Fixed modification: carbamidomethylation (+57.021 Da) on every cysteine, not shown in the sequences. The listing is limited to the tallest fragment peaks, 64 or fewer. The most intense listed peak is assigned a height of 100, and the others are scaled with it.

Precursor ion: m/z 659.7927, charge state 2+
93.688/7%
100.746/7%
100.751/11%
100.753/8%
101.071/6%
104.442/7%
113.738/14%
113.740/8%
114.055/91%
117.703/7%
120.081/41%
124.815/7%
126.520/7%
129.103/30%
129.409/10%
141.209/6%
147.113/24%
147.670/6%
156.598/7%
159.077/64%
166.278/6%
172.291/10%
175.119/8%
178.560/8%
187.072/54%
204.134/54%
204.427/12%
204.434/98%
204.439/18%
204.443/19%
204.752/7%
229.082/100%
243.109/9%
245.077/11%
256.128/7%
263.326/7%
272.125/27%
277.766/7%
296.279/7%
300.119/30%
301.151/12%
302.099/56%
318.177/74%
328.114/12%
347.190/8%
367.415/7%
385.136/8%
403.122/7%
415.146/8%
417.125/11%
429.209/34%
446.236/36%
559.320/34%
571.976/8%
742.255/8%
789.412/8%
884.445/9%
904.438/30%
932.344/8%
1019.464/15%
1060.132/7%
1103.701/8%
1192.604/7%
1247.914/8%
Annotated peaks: 101.071 is imm Q | 114.055 is b1 | 129.103 is y1-H2O | 147.113 is y1 | 159.077 is internal DA-CO | 187.072 is internal DA | 204.134 is y2 | 229.082 is b2 | 243.109 is internal QN | 245.077 is internal DE | 272.125 is a3 | 300.119 is b3 | 301.151 is y3-NH3 | 302.099 is internal DAD | 318.177 is y3 | 415.146 is b4 | 417.125 is internal DADD | 429.209 is y4-NH3 | 446.236 is y4 | 559.320 is y5 | 742.255 is b7-H2O | 789.412 is y7 | 904.438 is y8 | 1019.464 is y9
Putative IDs: {"[Acetyl]-ADADDETLQNGK": "99%"}
Mods: acetylation on the N-terminus
Monoisotopic mass: 1317.5685 Da
Precursor error: +1.8 ppm
Share of listed intensity explained: 64%
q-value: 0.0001
Neutral mass: 1317.571 Da
Order taken from the database: E6-T7

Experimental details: Digestion was done with trypsin. Instrument used: Q Exactive.